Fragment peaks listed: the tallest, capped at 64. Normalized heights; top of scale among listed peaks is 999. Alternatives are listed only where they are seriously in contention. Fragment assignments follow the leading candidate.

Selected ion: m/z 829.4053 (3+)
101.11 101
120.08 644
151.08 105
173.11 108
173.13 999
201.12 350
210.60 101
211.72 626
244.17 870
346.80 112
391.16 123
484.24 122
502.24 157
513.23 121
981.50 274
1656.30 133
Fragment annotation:
244.17 y2 +PK
981.50 y8
201.12 b2 +SI
484.24 b5-H2O
173.13 a2
391.16 int(FEN)
101.11 immonium K
120.08 immonium F
Possible identities:
* SISDVLDM[Oxidation]TVEDALSFFENIPK | 60%
Measured neutral mass: 2485.194 Da

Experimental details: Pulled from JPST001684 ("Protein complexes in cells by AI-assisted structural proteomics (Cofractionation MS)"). The sample under study is from Bacillus subtilis subsp. subtilis str. 168. The sample: strain: 168. Proteins were proteolysed with trypsin. Instrument: Q Exactive.